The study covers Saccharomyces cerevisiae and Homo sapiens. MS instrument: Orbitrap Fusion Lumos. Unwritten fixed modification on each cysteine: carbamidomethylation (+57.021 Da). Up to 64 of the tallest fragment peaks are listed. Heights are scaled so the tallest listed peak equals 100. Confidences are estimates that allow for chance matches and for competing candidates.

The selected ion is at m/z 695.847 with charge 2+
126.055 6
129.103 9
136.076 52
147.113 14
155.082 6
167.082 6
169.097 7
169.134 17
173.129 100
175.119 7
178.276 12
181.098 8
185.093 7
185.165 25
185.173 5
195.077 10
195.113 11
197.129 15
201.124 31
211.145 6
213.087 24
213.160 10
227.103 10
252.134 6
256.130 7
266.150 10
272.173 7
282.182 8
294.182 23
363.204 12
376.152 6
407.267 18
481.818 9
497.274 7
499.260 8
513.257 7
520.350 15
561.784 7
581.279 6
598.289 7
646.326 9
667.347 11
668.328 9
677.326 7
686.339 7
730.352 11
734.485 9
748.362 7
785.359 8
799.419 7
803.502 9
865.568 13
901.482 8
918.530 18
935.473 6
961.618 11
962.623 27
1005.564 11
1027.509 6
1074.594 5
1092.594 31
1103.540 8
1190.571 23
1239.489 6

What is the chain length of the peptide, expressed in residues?
12 residues.

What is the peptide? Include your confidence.
SLSSDS(+79.97)TLLLFK - probable

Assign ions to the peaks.
- 129.10: y1-H2O
- 147.11: y1
- 173.13: a2
- 201.12: b2
- 294.18: y2
- 407.27: y3
- 520.35: y4
- 734.49: y6
- 803.50: y7-H3PO4
- 901.48: y7
- 918.53: y8-H3PO4
- 1005.56: y9-H3PO4
- 1092.59: y10-H3PO4
- 1103.54: y9
- 1190.57: y10

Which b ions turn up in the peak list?
b2.